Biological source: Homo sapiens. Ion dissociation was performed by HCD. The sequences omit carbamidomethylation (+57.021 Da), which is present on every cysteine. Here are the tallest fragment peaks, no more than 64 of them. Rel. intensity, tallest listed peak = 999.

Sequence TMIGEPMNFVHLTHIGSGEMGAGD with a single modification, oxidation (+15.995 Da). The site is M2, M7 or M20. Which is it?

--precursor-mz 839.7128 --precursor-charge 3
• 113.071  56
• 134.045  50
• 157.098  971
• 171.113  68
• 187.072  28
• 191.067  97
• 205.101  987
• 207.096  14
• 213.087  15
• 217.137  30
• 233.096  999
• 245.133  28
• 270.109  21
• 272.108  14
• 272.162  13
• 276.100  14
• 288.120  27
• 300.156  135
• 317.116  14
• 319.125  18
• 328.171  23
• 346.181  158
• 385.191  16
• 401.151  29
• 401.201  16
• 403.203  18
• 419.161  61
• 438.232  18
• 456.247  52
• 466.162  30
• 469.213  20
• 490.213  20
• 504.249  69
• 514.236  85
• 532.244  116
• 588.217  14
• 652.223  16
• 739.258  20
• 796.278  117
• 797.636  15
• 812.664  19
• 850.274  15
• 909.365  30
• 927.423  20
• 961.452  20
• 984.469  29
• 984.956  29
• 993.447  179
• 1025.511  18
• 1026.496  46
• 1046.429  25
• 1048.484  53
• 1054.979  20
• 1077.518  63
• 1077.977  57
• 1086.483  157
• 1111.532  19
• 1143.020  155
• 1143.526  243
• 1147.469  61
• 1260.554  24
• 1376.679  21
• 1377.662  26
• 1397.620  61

Position of the modification: M20. Written out: TMIGEPMNFVHLTHIGSGEM[Oxidation]GAGD. The signal assigned to y9 at 796.278, y12 at 1147.469 and y14 at 1397.620 is compatible with M20 and not with M7. Putting the modification on M20 matches b2 at 233.096, b3 at 346.181 and y19(2+) at 993.447; putting it on M2 does not.

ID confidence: 99%
Matched peaks:
m/z 134.045: y1
m/z 171.113: IG internal
m/z 187.072: GE internal
m/z 191.067: y2
m/z 205.101: a2
m/z 217.137: MI-CO internal
m/z 233.096: b2
m/z 245.133: MI internal
m/z 276.100: M[Oxidation]GA internal
m/z 300.156: IGE internal
m/z 319.125: y4
m/z 328.171: b3-H2O
m/z 346.181: b3
m/z 385.191: b4-H2O
m/z 403.203: b4
m/z 466.162: y5
m/z 490.213: PMNF internal
m/z 504.249: a5
m/z 514.236: b5-H2O
m/z 532.244: b5
m/z 652.223: y7
m/z 739.258: y8
m/z 796.278: y9
m/z 909.365: y10
m/z 961.452: y19-CH4SO(2+)
m/z 993.447: y19(2+)
m/z 1026.496: b19(2+)
m/z 1046.429: y11
m/z 1077.977: y21-NH3(2+)
m/z 1086.483: y21(2+)
m/z 1143.020: y22(2+)
m/z 1143.526: y22(2+) M+1
m/z 1147.469: y12
m/z 1260.554: y13
m/z 1397.620: y14